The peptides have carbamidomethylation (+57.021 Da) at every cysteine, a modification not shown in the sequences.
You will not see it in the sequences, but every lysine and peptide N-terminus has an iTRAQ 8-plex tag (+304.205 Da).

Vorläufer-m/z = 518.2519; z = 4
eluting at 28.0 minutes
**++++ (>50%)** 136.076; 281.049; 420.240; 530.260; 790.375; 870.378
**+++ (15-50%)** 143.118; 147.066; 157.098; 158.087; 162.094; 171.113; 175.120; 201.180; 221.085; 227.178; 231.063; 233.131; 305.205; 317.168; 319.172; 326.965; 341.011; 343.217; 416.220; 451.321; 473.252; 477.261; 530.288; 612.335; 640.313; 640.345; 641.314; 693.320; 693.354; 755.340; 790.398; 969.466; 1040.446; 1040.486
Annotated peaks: y1 +R at 175.120, y3 +SG at 319.172, y4 +P at 416.220, y5 +G at 473.252, y6 +G at 530.260, y7 +Y at 693.320, y8 +P at 790.375, b1 +D at 420.240, b2 +G at 477.261, b3 +Y at 640.313, a3 at 612.335, internal VA-CO at 143.118, internal VA at 171.113, imm(Y) at 136.076
Match: DGYNDVAVAAPYGGPSGR
Conf.: 90%
Mods: only the fixed ones; Formula: C83[13C]7H136N25[15N]O30; Explained intensity: 45%; Organism: Felis catus; Residues whose order the peaks leave open: N4-A10, S16-G17

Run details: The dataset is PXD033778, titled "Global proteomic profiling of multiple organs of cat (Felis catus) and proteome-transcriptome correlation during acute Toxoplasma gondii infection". Taxon: Felis catus. Recorded for this sample: time: 7 days post-infection. For digestion, trypsin was used. Instrument = TripleTOF 5600.